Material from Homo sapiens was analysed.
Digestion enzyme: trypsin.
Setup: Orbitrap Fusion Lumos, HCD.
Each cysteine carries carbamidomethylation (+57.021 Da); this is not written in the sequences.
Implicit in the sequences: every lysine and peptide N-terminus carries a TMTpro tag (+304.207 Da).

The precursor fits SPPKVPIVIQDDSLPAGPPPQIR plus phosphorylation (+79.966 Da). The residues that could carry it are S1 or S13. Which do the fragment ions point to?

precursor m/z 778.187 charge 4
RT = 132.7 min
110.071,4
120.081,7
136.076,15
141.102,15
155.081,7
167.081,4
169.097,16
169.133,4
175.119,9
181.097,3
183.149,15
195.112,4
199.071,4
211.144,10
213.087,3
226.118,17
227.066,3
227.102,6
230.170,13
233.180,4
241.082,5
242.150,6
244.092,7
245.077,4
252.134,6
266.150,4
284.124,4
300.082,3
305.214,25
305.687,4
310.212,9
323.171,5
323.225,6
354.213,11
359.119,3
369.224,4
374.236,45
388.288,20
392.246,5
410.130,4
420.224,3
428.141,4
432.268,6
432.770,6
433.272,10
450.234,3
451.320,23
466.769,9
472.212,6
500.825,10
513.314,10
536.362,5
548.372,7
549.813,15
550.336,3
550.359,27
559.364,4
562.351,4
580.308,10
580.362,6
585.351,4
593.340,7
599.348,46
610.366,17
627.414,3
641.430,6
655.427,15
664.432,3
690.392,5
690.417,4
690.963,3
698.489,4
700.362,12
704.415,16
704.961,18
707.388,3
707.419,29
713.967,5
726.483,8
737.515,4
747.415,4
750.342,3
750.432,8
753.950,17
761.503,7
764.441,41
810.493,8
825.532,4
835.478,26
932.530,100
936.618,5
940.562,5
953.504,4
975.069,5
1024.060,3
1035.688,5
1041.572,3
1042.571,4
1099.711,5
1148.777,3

With the modification on S1 there is a fit to b5++ at 599.348, b7++ at 704.415 and b8++ at 753.950; with it on S13 there is not. Site = S1; peptide = S[Phospho]PPKVPIVIQDDSLPAGPPPQIR.

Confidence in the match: almost certain
Peak labels: internal-PA-CO at 141.102, internal-GP at 155.081, internal-PA at 169.097, y1 at 175.119, internal-PI-CO at 183.149, internal-PP at 195.112, internal-PI at 211.144, internal-PQ at 226.118, internal-IQ at 242.150, internal-QD at 244.092, internal-GPP at 252.134, intact tag at 305.214, y5++ at 305.687, internal-VPI at 310.212, internal-PPQ at 323.171, y6++ at 354.213, internal-QDD at 359.119, internal-PPPQ at 420.224, y9++ at 466.769, b1 at 472.212, b4-H3PO4++ at 500.825, y4 at 513.314, b4++ at 549.813, b5-H3PO4++ at 550.359, y5-NH3 at 593.340, b5++ at 599.348, y5 at 610.366, internal-PPK at 627.414, b7-H3PO4++ at 655.427, y6-NH3 at 690.392, b7++ at 704.415, b8-H3PO4++ at 704.961, y6 at 707.419, internal-PPKV at 726.483, y7-NH3 at 747.415, b8++ at 753.950, b9-H3PO4++ at 761.503, y7 at 764.441, b9++ at 810.493, b10-H3PO4++ at 825.532, y8 at 835.478, y9 at 932.530, internal-PPKVPI at 936.618, b12-H3PO4++ at 940.562, b13-H2O++ at 1024.060, b5-H3PO4 at 1099.711